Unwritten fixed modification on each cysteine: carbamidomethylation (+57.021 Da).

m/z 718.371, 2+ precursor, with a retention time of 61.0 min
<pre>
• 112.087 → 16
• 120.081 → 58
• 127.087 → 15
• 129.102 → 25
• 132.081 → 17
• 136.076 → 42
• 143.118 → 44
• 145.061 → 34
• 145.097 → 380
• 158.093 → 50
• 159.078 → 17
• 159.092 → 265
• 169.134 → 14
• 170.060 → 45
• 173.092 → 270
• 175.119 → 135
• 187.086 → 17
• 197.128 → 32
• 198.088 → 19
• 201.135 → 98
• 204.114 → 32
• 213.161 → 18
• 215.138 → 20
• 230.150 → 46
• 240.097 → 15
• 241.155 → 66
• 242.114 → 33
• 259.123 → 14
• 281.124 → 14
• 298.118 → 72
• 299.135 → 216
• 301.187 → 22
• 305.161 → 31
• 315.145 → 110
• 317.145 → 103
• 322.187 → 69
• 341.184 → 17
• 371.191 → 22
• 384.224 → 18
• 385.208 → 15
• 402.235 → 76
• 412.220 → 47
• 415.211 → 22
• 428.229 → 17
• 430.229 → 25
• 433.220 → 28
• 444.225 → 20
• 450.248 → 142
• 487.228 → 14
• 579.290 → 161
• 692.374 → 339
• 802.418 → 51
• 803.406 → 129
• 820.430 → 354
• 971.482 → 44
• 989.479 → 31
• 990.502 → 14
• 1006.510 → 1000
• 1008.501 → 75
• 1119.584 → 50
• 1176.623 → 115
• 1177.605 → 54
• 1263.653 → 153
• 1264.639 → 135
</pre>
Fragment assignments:
y1 175.119
y2 322.187
y3 450.248
y4 579.290
y5 692.374
y6 820.430
y7 1006.510
y8 1119.584
y9 1176.623
y10 1263.653
b2 173.092
b4 317.145
b5 430.229
y1-NH3 158.093
y2-NH3 305.161
y3-NH3 433.220
y6-H2O 802.418
y6-NH3 803.406
y7-NH3 989.479
b3-H2O 242.114
b4-H2O 299.135
b5-H2O 412.220
a2 145.097
a5 402.235
internal-SG 145.061
internal-AS 159.078
internal-WQ 315.145
internal-QLE 371.191
internal-IWQ 428.229
internal-SGIW 444.225
Imm-R-NH3 112.087
Imm-F 120.081
Imm-W 159.092
Leading candidate: TASGIWQLEQFR - 0.99
Modifications: none
Molecular formula: C65H98N18O19
Theoretical neutral mass: 1434.7256 Da

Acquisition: Sample details: material: cell pellet. Proteolysis: trypsin. For these measurements the instrument was Q Exactive.